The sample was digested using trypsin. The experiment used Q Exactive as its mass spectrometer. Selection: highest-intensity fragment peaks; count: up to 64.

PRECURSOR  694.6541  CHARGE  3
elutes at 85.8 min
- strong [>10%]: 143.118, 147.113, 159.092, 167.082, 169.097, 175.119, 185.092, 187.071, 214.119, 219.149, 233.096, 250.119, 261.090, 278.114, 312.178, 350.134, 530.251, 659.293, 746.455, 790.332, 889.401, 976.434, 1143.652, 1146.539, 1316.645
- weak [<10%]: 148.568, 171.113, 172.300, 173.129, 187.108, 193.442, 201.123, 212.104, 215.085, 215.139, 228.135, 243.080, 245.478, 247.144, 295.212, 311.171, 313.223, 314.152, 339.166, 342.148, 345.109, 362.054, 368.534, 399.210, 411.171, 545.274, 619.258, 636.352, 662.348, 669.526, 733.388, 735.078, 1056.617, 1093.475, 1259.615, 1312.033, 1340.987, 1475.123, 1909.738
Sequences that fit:
1) EMVNYEGLGISVMEMSHR (confidence 99%)
Molecular formula: C87H140N24O29S3; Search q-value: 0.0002; Observed mass: 2080.940 Da
Assigned peaks: 143.118: internal GL-CO, 169.097: internal SV-H2O, 171.113: internal GL, 173.129: internal IS-CO, 175.119: y1, 187.071: internal EG, 187.108: internal SV, 201.123: internal IS, 214.119: internal VN, 228.135: internal GLG, 233.096: a2, 243.080: b2-H2O, 250.119: internal NY-CO, 261.090: b2, 278.114: internal NY, 312.178: y2, 342.148: b3-H2O, 350.134: internal YEG, 399.210: y3, 530.251: y4, 619.258: b5-H2O, 659.293: y5, 790.332: y6, 889.401: y7, 976.434: y8, 1146.539: y10, 1259.615: y11, 1316.645: y12